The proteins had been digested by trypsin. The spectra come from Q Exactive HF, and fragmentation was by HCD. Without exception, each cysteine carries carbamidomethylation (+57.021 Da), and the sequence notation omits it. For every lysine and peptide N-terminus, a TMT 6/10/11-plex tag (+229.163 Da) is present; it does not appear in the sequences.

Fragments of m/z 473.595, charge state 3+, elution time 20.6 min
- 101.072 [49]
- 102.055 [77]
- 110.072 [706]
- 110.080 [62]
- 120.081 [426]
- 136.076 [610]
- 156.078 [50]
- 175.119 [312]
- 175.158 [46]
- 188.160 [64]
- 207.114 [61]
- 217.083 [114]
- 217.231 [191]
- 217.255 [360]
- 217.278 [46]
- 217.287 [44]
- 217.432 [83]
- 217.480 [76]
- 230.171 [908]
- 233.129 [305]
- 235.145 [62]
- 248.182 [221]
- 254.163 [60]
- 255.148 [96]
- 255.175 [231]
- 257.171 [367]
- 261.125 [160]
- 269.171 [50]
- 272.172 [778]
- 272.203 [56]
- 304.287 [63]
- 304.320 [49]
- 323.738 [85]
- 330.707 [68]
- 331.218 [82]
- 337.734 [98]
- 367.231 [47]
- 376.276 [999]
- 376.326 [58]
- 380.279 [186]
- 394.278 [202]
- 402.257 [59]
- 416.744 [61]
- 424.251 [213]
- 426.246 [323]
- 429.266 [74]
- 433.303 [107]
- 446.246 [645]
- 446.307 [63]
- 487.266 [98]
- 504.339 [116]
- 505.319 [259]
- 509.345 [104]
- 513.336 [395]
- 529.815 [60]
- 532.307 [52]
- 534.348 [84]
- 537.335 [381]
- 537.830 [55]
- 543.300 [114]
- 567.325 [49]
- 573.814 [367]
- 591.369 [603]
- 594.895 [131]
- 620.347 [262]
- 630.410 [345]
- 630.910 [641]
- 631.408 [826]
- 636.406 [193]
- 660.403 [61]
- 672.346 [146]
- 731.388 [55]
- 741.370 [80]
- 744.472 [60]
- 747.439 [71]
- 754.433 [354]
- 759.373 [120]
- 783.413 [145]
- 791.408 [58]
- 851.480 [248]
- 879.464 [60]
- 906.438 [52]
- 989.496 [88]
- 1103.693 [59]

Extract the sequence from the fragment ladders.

In neutral form, the 3+ precursor at m/z 473.595 has a mass of 1417.763 Da.

Take water plus a proton (19.018) as the start and read the y series from the C-terminus:
y1 376.276: +357.258 = K(+229.16)
y2 513.336: +137.060 = H
y3 660.403: +147.067 = F
y4 747.439: +87.036 = S
Remainder from the last y ion to MH+: 671.33 = a gap that this step does not resolve

Starting from a proton (1.007), the b series reads from the N-terminus:
b1 331.218: +330.211 = T with the terminal +229.16
b2 446.246: +115.028 = D
b3 543.300: +97.054 = P
b4 672.346: +129.046 = E
b5 759.373: +87.027 = S
b6 906.438: +147.065 = F
Whole peptide (MH+, less water) minus the last b ion: 494.32 = a gap, perhaps H + K(+229.16)

The matched peptide is TDPESFHK, calculated mass 1417.761 Da.

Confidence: near certain
Annotated peaks: 376.276 = y1 +K, 513.336 = y2 +H, 257.171 = y2++, 660.403 = y3 +F, 330.707 = y3++, 747.439 = y4 +S, 487.266 = y6++ +PE, 331.218 = b1 +T, 446.246 = b2 +D, 543.300 = b3 +P, 672.346 = b4 +E, 759.373 = b5 +S, 906.438 = b6 +F, 741.370 = b5-H2O, 102.055 = imm(E), 110.072 = imm(H), 120.081 = imm(F), 230.171 = cleaved tag